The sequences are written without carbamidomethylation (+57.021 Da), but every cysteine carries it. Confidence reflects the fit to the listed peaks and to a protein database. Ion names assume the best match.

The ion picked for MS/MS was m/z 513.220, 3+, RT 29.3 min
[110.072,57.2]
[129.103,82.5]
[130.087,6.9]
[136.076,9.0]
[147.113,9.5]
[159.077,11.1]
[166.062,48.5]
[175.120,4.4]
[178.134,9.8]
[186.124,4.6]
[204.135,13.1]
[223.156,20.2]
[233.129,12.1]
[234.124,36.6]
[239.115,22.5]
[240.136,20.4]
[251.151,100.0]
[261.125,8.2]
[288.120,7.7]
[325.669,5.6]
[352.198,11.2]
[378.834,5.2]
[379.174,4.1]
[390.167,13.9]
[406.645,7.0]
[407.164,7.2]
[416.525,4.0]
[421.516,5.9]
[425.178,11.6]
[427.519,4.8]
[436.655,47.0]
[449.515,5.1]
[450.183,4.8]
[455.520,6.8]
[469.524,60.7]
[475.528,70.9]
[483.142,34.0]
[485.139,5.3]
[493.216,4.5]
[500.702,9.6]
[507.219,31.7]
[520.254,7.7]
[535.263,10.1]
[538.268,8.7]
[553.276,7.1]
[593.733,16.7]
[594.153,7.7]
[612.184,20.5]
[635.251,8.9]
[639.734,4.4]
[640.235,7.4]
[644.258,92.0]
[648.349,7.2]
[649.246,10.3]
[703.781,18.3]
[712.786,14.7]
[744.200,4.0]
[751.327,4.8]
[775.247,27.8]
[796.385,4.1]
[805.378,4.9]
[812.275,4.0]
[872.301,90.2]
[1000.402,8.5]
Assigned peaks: 483.142 -> y4, 612.184 -> y5 +Q(+0.98), 775.247 -> y6 +Y, 872.301 -> y7 +P, 1000.402 -> y8 +K, 500.702 -> y8²⁺, 593.733 -> y10²⁺ +GE, 644.258 -> y11²⁺ +T, 712.786 -> y12²⁺ +H, 475.528 -> y12³⁺, 251.151 -> b2 +IH, 352.198 -> b3 +T, 538.268 -> b5 +GE, 635.251 -> y11-H2O²⁺, 703.781 -> y12-H2O²⁺, 520.254 -> b5-H2O, 648.349 -> b6-H2O, 223.156 -> a2, 507.219 -> prec-H2O³⁺, 159.077 -> TG internal, 233.129 -> PY-CO internal, 239.115 -> HT internal, 261.125 -> PY internal, 288.120 -> TGE internal, 390.167 -> PYQ(+0.98) internal, 110.072 -> imm(H), 136.076 -> imm(Y)
Best match: IHTGEKPYQ(+0.98)CGSC (very high)
PTMs: deamidation on Q9; Formula: C63H96N18O23S2; Matched intensity: 60%; Backbone bonds with an ion: 8 of 12; Protein: Zinc finger protein 74 (ZNF74, Q16587); Protein positions: 381-393; Organism: Homo sapiens; Neutral mass: 1536.638 Da

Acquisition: Taxonomy: Homo sapiens. Tandem mass spectra were obtained by HCD.